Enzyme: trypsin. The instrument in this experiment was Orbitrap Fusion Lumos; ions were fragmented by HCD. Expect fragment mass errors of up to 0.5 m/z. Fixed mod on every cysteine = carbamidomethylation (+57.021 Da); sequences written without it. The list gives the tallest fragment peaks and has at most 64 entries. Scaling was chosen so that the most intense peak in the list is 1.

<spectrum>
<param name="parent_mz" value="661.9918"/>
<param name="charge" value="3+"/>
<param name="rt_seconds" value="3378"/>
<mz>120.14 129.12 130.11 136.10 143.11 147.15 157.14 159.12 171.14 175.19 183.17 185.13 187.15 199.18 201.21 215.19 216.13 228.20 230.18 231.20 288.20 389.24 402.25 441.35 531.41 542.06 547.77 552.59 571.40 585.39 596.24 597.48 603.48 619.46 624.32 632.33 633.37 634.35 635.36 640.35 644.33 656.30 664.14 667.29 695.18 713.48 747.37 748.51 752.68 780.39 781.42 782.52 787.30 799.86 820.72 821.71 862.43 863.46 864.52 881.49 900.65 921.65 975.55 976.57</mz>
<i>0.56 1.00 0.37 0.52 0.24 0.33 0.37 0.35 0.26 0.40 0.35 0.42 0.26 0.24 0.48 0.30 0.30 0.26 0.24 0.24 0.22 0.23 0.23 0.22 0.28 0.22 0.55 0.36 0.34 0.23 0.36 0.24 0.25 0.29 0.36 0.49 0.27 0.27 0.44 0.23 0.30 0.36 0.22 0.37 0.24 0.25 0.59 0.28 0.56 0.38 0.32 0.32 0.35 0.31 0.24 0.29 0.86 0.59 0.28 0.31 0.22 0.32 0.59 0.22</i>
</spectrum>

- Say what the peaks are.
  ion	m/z
y1	175.19
y4	402.25
y5	531.41
y6	632.33
y7	747.37
y8	862.43
y9	975.55
y10 2+	552.59
y13 2+	695.18
y14 2+	752.68
y15 3+	547.77
b5	596.24
b6	667.29
b7	780.39
b8	881.49
b8 2+	441.35
b11 2+	619.46
y1-H2O	157.14
y2-NH3	215.19
y16 3+ or b16 3+	585.39
precursor-H2O 3+	656.30
y6 isotope	633.37
y7 isotope	748.51
y8 isotope	863.46
y9 isotope	976.57

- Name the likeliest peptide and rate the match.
  1) DDLHDAITKLDDTELGGR - high

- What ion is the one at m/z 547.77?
  The identity of the m/z 547.77 peak is y15 3+: the last 15 residues (HDAITKLDDTELGGR), charge 3+.